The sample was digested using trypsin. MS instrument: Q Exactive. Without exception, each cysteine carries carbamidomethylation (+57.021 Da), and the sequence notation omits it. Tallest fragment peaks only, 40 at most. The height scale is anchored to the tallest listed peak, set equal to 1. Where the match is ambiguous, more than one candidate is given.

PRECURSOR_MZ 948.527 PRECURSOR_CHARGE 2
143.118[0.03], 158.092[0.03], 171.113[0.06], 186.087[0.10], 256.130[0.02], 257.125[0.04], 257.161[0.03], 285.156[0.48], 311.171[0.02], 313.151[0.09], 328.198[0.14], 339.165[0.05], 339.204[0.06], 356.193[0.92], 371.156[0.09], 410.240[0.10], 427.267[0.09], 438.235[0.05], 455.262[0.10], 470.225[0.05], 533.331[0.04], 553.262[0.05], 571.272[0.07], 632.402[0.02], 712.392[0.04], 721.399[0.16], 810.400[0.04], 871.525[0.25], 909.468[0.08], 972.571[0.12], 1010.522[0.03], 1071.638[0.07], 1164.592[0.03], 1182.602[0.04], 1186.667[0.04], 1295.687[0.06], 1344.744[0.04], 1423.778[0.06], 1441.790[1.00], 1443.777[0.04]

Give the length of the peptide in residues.
It has 20 residues.

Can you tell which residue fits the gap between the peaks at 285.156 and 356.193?
The gap comes to 71.037. The residue that fits is alanine (A), residue mass 71.037.

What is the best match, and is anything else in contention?
  AVNAVPGTDVTPAAVTTAIK, confident

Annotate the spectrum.
y15 1441.790 | b4 356.193 | b3 285.156 | y9 871.525 | y15++ 721.399 | a4 328.198 | y10 972.571 | b5 455.262 | internal NA 186.087 | internal PGTD 371.156 | a5 427.267 | internal PGTDVT 571.272 | y11 1071.638 | y15-H2O 1423.778 | internal PAAV 339.204 | b2 171.113 | b5-NH3 438.235 | b4-NH3 339.165 | internal PGTDV 470.225 | y15-H2O++ 712.392 | y5 533.331 | y14 1344.744 | y12 1186.667 | a3 257.161 | a2 143.118 | internal NA-CO 158.092 | y6 632.402 | internal PGT 256.130

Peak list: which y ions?
y5, y6, y9, y10, y11, y12, y14 and y15.

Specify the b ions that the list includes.
b2, b3, b4 and b5.

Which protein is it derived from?
Amino acid ABC transporter (FRAAL3532, Q0RJY5), residues 354 to 373.

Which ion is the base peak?
m/z 1441.790 is labelled y15, which refers to the last 15 residues (PGTDVTPAAVTTAIK), charge 1+.